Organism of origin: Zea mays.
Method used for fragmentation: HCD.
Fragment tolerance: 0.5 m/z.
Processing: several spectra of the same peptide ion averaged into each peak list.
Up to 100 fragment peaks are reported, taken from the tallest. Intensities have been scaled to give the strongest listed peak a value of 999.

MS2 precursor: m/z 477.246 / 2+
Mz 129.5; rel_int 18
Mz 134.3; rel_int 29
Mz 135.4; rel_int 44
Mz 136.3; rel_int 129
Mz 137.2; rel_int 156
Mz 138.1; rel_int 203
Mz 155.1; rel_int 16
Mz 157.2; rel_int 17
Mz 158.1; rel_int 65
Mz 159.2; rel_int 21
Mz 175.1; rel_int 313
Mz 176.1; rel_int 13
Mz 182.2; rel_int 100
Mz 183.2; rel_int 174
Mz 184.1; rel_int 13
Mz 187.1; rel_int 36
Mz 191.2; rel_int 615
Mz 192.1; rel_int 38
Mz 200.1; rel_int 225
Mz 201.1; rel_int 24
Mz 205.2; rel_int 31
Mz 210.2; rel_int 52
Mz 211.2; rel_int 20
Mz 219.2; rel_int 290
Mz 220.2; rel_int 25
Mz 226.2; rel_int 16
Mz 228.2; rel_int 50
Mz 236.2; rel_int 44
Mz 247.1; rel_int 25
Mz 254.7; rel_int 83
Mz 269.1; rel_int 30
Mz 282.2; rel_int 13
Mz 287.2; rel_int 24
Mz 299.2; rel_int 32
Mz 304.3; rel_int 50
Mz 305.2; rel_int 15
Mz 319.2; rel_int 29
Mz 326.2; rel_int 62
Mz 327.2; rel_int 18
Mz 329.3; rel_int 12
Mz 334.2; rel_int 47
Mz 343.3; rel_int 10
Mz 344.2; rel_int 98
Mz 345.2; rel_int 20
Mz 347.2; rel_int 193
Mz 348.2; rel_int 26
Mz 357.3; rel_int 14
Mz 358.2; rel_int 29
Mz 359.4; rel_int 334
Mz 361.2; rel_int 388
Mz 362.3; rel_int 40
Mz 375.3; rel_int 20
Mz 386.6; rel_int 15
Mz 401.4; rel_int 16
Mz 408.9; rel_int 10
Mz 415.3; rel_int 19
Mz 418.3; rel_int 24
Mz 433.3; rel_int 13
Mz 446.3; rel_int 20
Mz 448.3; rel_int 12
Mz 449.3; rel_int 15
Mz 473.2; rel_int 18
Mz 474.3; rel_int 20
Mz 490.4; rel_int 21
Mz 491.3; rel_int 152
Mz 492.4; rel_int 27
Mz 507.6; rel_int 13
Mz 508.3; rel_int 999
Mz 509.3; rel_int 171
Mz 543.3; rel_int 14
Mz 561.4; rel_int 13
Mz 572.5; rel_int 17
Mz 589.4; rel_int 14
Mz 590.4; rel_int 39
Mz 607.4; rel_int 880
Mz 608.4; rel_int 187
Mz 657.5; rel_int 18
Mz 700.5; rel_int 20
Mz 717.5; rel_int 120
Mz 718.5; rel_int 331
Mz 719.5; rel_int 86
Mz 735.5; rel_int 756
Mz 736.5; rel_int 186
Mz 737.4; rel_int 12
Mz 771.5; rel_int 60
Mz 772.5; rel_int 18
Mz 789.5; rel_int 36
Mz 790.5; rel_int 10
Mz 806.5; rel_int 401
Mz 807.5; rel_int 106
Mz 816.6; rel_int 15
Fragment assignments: y1 +R 175.1; y2 +E 304.3; y3 +G 361.2; y4 +F 508.3; y4 2+ 254.7; y5 +V 607.4; y6 +Q 735.5; y7 +A 806.5; b2 +FA 219.2; b3 +Q 347.2; y1-NH3 158.1; y2-NH3 287.2; y3-NH3 344.2; y4-H2O 490.4; y4-NH3 491.3; y5-NH3 590.4; y6-H2O 717.5; y6-NH3 718.5; y7-NH3 789.5; a2 191.2; a3 319.2; a4 418.3; y3 M+1 362.3; y4-NH3 M+1 492.4; y4 M+1 509.3; y5 M+1 608.4; y6-NH3 M+1 719.5; y6 M+1 736.5; y7-NH3 M+1 790.5; y7 M+1 807.5
First choice: FAQVFGER [99%]
Chemical formula: C44H64N12O12
Monoisotopic mass: 952.4767 Da
Intensity explained: 72%
Cleavages seen: 7 of 7
Residues whose order the peaks leave open: none